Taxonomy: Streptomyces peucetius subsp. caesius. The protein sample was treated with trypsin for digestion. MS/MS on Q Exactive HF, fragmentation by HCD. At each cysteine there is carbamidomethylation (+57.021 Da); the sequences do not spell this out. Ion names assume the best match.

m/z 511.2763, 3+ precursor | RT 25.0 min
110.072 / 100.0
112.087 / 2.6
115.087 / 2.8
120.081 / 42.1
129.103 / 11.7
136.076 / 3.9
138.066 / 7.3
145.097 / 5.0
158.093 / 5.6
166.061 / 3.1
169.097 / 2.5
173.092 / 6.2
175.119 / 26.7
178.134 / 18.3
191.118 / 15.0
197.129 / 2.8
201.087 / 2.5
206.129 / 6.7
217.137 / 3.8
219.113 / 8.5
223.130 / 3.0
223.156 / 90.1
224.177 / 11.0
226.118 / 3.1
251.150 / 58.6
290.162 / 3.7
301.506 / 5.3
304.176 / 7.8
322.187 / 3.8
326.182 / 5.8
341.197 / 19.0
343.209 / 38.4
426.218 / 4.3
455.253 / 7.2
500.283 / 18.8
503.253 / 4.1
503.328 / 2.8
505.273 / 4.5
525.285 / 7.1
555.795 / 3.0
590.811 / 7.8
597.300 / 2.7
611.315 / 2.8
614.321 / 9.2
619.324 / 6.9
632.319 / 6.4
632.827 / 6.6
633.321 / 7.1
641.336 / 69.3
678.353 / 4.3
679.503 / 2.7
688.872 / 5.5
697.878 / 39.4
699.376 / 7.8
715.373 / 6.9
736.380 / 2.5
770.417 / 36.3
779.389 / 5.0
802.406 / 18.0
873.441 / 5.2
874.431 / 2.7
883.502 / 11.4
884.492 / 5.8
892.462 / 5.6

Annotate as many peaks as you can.
175.119: y1
426.218: y4
525.285: y5
341.197: y6^2
455.253: y8^2
590.811: y11^2
641.336: y12^2
697.878: y13^2
251.150: b2
158.093: y1-NH3
779.389: y7-NH3
892.462: y8-NH3
632.827: y12-NH3^2
688.872: y13-H2O^2
223.156: a2
505.273: p-H2O^3
145.097: internal TA-CO
173.092: internal TA
201.087: internal AE
110.072: imm. H
112.087: imm. R-NH3

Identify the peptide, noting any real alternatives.
HLTAAELDRVGHGR
Confidence in the match: very high